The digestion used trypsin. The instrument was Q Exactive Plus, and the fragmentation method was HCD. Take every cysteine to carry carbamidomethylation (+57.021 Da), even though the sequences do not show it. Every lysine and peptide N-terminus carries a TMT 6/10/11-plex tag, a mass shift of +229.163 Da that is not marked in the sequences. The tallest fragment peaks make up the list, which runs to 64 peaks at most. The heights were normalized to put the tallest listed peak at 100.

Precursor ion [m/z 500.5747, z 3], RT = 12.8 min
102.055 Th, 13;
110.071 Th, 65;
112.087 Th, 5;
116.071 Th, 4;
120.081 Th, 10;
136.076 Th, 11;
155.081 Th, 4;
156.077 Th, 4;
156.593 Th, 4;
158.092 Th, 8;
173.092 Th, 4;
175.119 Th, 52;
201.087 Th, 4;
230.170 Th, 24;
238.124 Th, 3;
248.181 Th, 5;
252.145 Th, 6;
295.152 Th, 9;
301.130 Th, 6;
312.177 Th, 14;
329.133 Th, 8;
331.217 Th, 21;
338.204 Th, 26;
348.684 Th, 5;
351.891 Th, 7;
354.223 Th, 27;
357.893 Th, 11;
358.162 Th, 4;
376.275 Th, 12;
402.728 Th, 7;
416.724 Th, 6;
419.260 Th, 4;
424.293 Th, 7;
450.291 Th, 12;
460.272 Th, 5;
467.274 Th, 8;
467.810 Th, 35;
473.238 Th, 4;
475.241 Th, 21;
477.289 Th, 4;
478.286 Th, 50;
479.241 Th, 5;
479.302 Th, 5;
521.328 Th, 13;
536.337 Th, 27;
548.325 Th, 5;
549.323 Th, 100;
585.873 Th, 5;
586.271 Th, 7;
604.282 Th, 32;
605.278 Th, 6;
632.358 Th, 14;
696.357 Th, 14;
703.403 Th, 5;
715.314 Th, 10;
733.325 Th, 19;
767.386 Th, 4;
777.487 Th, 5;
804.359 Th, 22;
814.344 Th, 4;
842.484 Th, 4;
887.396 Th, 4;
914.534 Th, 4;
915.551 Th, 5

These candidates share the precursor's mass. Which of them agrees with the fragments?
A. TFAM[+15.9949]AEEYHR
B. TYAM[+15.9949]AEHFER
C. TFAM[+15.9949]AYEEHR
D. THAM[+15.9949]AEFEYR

Which one? A, TFAM[+15.9949]AEEYHR.

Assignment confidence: very high, 99%
What each peak is:
549.32  b3
110.07  imm. H
175.12  y1
478.29  b2
604.28  y4
230.17  tag ion
804.36  y6
475.24  y3
331.22  b1
733.33  y5
696.36  b4
632.36  b4-CH4SO
312.18  y2
521.33  a3
102.06  imm. E
450.29  a2
136.08  imm. Y
120.08  imm. F
715.31  y5-H2O
295.15  y2-NH3
158.09  y1-NH3
586.27  y4-H2O
301.13  internal YH
460.27  b2-H2O
479.24  parent-CH4SO+++
112.09  imm. R-NH3
173.09  internal AE-CO
201.09  internal AE
887.40  y7-CH4SO
156.59  y2++
358.16  y5-H2O++
238.12  y3++